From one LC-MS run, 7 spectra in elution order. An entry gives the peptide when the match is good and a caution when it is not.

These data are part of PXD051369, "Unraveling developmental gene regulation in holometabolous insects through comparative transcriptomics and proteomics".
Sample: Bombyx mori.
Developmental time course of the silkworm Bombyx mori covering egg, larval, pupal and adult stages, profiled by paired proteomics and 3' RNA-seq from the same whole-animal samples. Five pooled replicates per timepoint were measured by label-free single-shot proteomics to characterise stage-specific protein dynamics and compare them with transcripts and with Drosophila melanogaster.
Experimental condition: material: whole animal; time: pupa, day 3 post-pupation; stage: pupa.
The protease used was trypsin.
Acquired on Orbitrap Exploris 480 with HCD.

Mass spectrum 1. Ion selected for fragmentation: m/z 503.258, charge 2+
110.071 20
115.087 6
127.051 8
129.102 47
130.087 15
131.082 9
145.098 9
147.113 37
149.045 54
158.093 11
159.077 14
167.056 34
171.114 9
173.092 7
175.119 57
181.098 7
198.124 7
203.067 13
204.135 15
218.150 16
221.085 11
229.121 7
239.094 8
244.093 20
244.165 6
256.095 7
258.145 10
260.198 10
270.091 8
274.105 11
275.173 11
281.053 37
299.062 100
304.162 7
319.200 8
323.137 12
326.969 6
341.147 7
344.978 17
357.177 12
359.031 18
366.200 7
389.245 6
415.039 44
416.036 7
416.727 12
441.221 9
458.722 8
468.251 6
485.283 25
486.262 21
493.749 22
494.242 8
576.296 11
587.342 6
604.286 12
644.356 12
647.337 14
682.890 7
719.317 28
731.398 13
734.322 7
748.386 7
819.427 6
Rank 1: QGATAQETAK isolated at M+1 (confidence 0.95)
Peak identities:
110.071 20 ?
115.087 6 ?
127.051 8 ?
129.102 47 y1-H2O
130.087 15 y1-NH3
131.082 9 ?
145.098 9 ?
147.113 37 y1
149.045 54 ?
158.093 11 a2
159.077 14 ?
167.056 34 ?
171.114 9 ?
173.092 7 ?
175.119 57 ?
181.098 7 ?
198.124 7 ?
203.067 13 ?
204.135 15 ?
218.150 16 y2
221.085 11 ?
229.121 7 ?
239.094 8 ?
244.093 20 ?
244.165 6 ?
256.095 7 ?
258.145 10 ?
260.198 10 ?
270.091 8 ?
274.105 11 ?
275.173 11 ?
281.053 37 ?
299.062 100 ?
304.162 7 ?
319.200 8 y3
323.137 12 ?
326.969 6 ?
341.147 7 b4-NH3
344.978 17 ?
357.177 12 ?
359.031 18 ?
366.200 7 ?
389.245 6 ?
415.039 44 ?
416.036 7 ?
416.727 12 ?
441.221 9 ?
458.722 8 ?
468.251 6 ?
485.283 25 ?
486.262 21 ?
493.749 22 precursor-H2O++
494.242 8 precursor-NH3++
576.296 11 y5
587.342 6 ?
604.286 12 ?
644.356 12 ?
647.337 14 y6
682.890 7 ?
719.317 28 ?
731.398 13 ?
734.322 7 ?
748.386 7 y7
819.427 6 y8

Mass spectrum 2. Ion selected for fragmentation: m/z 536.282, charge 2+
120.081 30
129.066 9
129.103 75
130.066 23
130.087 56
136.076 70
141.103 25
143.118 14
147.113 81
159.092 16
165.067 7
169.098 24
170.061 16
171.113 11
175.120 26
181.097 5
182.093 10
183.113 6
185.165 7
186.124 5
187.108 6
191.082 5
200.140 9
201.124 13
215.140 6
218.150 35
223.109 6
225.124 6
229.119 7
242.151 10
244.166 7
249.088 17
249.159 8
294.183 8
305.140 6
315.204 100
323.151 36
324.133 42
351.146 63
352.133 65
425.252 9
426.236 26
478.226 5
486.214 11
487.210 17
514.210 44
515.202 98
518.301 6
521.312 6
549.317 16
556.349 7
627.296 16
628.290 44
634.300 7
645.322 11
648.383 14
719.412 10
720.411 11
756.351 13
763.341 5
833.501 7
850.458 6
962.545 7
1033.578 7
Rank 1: unidentified

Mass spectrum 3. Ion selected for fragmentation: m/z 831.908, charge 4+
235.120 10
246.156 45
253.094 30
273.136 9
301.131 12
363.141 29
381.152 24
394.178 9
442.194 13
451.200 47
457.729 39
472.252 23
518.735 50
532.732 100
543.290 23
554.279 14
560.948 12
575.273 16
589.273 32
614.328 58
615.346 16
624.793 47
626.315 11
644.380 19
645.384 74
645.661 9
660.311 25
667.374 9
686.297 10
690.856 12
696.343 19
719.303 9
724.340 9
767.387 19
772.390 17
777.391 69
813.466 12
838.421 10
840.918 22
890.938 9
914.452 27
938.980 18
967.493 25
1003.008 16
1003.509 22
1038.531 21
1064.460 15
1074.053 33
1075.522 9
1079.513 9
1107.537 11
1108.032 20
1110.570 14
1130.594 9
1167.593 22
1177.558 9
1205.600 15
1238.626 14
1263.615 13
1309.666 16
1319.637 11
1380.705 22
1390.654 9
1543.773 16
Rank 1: HDQPHATNYIAAAGPVHYAAAGPVHYAAPEAR isolated at M+1 (confidence 0.99)
Peak identities:
235.120 10 internal PH
246.156 45 y2
253.094 30 b2
273.136 9 internal HY-CO
301.131 12 internal HY
363.141 29 b3-H2O
381.152 24 b3
394.178 9 b7++
442.194 13 b8-H2O++
451.200 47 b8++
457.729 39 y8++
472.252 23 y4
518.735 50 ?
532.732 100 b9++
543.290 23 y5
554.279 14 ?
560.948 12 y16+++
575.273 16 ?
589.273 32 b10++
614.328 58 y6
615.346 16 ?
624.793 47 b11++
626.315 11 y18+++
644.380 19 ?
645.384 74 ?
645.661 9 ?
660.311 25 b12++
667.374 9 ?
686.297 10 b6
690.856 12 y14++
696.343 19 ?
719.303 9 ?
724.340 9 b14++
767.387 19 ?
772.390 17 y15++
777.391 69 y7
813.466 12 ?
838.421 10 ?
840.918 22 y16++
890.938 9 b17++
914.452 27 y8
938.980 18 y18++
967.493 25 y19++
1003.008 16 y20++
1003.509 22 y20++ M+1
1038.531 21 y21++
1064.460 15 b9
1074.053 33 y22++
1075.522 9 ?
1079.513 9 ?
1107.537 11 b22++
1108.032 20 b22++ M+1
1110.570 14 y10
1130.594 9 y23++
1167.593 22 y11
1177.558 9 ?
1205.600 15 b24++
1238.626 14 y12
1263.615 13 ?
1309.666 16 y13
1319.637 11 ?
1380.705 22 y14
1390.654 9 b13
1543.773 16 y15

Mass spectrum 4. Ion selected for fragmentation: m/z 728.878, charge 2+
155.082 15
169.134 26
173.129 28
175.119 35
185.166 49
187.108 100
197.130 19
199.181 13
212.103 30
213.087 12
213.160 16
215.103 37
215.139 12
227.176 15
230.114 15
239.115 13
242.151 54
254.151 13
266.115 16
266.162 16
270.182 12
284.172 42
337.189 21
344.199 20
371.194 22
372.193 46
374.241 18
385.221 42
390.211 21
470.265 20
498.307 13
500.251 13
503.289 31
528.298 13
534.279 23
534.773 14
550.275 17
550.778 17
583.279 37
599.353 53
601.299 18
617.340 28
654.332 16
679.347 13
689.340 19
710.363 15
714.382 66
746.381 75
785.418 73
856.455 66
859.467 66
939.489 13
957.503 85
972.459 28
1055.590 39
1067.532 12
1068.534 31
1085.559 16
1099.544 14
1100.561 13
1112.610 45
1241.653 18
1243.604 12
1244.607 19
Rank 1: DVEGPVIENISQR isolated at M+1 (confidence 0.99)
Peak identities:
155.082 15 ?
169.134 26 ?
173.129 28 ?
175.119 35 y1
185.166 49 ?
187.108 100 a2
197.130 19 ?
199.181 13 ?
212.103 30 ?
213.087 12 ?
213.160 16 ?
215.103 37 b2
215.139 12 ?
227.176 15 ?
230.114 15 ?
239.115 13 ?
242.151 54 ?
254.151 13 internal GPV
266.115 16 ?
266.162 16 ?
270.182 12 ?
284.172 42 ?
337.189 21 ?
344.199 20 ?
371.194 22 ?
372.193 46 ?
374.241 18 ?
385.221 42 ?
390.211 21 y3
470.265 20 internal IENI
498.307 13 ?
500.251 13 ?
503.289 31 ?
528.298 13 y9++
534.279 23 ?
534.773 14 ?
550.275 17 ?
550.778 17 ?
583.279 37 ?
599.353 53 ?
601.299 18 ?
617.340 28 y5
654.332 16 ?
679.347 13 ?
689.340 19 ?
710.363 15 ?
714.382 66 ?
746.381 75 y6
785.418 73 ?
856.455 66 ?
859.467 66 y7
939.489 13 ?
957.503 85 ?
972.459 28 ?
1055.590 39 y9
1067.532 12 ?
1068.534 31 ?
1085.559 16 ?
1099.544 14 ?
1100.561 13 ?
1112.610 45 y10
1241.653 18 y11
1243.604 12 ?
1244.607 19 ?

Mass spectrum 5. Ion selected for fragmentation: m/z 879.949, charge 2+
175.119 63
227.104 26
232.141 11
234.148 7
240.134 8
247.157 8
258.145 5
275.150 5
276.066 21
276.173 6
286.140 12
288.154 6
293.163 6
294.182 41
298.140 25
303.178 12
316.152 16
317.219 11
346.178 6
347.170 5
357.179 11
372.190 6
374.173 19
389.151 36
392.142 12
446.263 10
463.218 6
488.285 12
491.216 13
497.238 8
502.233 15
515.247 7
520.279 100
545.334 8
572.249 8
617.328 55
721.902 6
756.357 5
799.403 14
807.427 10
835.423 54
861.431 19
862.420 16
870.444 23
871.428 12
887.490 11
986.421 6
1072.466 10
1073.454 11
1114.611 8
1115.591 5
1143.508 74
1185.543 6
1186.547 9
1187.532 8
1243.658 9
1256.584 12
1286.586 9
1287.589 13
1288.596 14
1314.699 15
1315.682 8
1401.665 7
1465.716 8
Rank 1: EGEKAENIENVVEGLK isolated at M+1 (confidence 0.90)
Peak identities:
175.119 63 ?
227.104 26 ?
232.141 11 ?
234.148 7 ?
240.134 8 ?
247.157 8 ?
258.145 5 ?
275.150 5 ?
276.066 21 ?
276.173 6 ?
286.140 12 ?
288.154 6 ?
293.163 6 ?
294.182 41 ?
298.140 25 ?
303.178 12 ?
316.152 16 ?
317.219 11 y3
346.178 6 ?
347.170 5 ?
357.179 11 ?
372.190 6 ?
374.173 19 ?
389.151 36 ?
392.142 12 ?
446.263 10 y4
463.218 6 ?
488.285 12 ?
491.216 13 ?
497.238 8 b5-H2O
502.233 15 ?
515.247 7 b5
520.279 100 ?
545.334 8 y5
572.249 8 ?
617.328 55 ?
721.902 6 y13++
756.357 5 ?
799.403 14 ?
807.427 10 ?
835.423 54 ?
861.431 19 ?
862.420 16 ?
870.444 23 precursor-H2O++
871.428 12 b8
887.490 11 y8
986.421 6 ?
1072.466 10 ?
1073.454 11 ?
1114.611 8 y10
1115.591 5 ?
1143.508 74 ?
1185.543 6 ?
1186.547 9 ?
1187.532 8 ?
1243.658 9 y11
1256.584 12 ?
1286.586 9 ?
1287.589 13 ?
1288.596 14 ?
1314.699 15 y12
1315.682 8 ?
1401.665 7 ?
1465.716 8 ?

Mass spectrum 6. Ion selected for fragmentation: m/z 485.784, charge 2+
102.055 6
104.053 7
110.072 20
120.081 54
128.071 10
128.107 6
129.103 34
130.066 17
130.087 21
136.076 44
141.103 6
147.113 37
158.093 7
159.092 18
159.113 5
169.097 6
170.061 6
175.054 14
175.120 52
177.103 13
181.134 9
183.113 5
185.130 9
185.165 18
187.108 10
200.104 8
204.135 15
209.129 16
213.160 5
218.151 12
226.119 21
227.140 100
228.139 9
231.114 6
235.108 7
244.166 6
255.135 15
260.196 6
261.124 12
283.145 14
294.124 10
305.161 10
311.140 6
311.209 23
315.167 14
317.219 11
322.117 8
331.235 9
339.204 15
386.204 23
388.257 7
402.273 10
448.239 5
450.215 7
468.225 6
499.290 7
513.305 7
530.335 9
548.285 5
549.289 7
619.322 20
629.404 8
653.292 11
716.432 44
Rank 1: [Delta:H(2)C(2)]-EVSVQALAK (confidence 0.80) / something unlisted (confidence 0.20)
Peak identities:
102.055 6 immonium E
104.053 7 ?
110.072 20 ?
120.081 54 ?
128.071 10 a1
128.107 6 ?
129.103 34 y1-H2O
130.066 17 ?
130.087 21 y1-NH3
136.076 44 ?
141.103 6 ?
147.113 37 y1
158.093 7 ?
159.092 18 ?
159.113 5 ?
169.097 6 ?
170.061 6 ?
175.054 14 ?
175.120 52 ?
177.103 13 ?
181.134 9 ?
183.113 5 ?
185.130 9 ?
185.165 18 ?
187.108 10 ?
200.104 8 ?
204.135 15 ?
209.129 16 ?
213.160 5 ?
218.151 12 y2
226.119 21 ?
227.140 100 a2
228.139 9 ?
231.114 6 ?
235.108 7 ?
244.166 6 ?
255.135 15 b2
260.196 6 ?
261.124 12 ?
283.145 14 ?
294.124 10 ?
305.161 10 ?
311.140 6 ?
311.209 23 ?
315.167 14 internal SVQ
317.219 11 ?
322.117 8 ?
331.235 9 y3
339.204 15 ?
386.204 23 internal SVQA
388.257 7 ?
402.273 10 y4
448.239 5 ?
450.215 7 ?
468.225 6 ?
499.290 7 ?
513.305 7 y5-NH3
530.335 9 y5
548.285 5 ?
549.289 7 ?
619.322 20 ?
629.404 8 y6
653.292 11 ?
716.432 44 y7

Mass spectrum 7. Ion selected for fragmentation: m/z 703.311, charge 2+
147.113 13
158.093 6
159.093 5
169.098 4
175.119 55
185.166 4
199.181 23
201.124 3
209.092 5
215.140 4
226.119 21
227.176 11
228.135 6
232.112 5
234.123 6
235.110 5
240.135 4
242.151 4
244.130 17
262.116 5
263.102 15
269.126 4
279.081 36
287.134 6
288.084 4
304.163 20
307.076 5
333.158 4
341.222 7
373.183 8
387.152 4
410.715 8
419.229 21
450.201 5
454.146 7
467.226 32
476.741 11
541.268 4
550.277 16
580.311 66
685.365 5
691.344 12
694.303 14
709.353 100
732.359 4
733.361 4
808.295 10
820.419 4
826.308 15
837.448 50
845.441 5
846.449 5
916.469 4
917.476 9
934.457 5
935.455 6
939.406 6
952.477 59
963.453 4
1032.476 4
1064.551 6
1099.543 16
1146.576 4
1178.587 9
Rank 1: C[Pyro-carbamidomethyl]YFDKELYER (confidence 0.75) / something unlisted (confidence 0.25)
Peak identities:
147.113 13 ?
158.093 6 y1-NH3
159.093 5 ?
169.098 4 ?
175.119 55 y1
185.166 4 ?
199.181 23 ?
201.124 3 ?
209.092 5 ?
215.140 4 ?
226.119 21 ?
227.176 11 ?
228.135 6 ?
232.112 5 ?
234.123 6 ?
235.110 5 internal FD-CO
240.135 4 ?
242.151 4 ?
244.130 17 internal DK
262.116 5 ?
263.102 15 internal FD
269.126 4 ?
279.081 36 a2
287.134 6 y2-NH3
288.084 4 ?
304.163 20 y2
307.076 5 b2
333.158 4 ?
341.222 7 ?
373.183 8 ?
387.152 4 ?
410.715 8 y6-NH3++
419.229 21 y6++
450.201 5 y3-NH3
454.146 7 b3
467.226 32 y3
476.741 11 y7++
541.268 4 y8-H2O++
550.277 16 y8++
580.311 66 y4
685.365 5 ?
691.344 12 y5-H2O
694.303 14 precursor-H2O++
709.353 100 y5
732.359 4 ?
733.361 4 ?
808.295 10 b6-H2O
820.419 4 y6-NH3
826.308 15 b6
837.448 50 y6
845.441 5 ?
846.449 5 ?
916.469 4 ?
917.476 9 ?
934.457 5 y7-H2O
935.455 6 y7-NH3
939.406 6 ?
952.477 59 y7
963.453 4 ?
1032.476 4 ?
1064.551 6 ?
1099.543 16 y8
1146.576 4 ?
1178.587 9 ?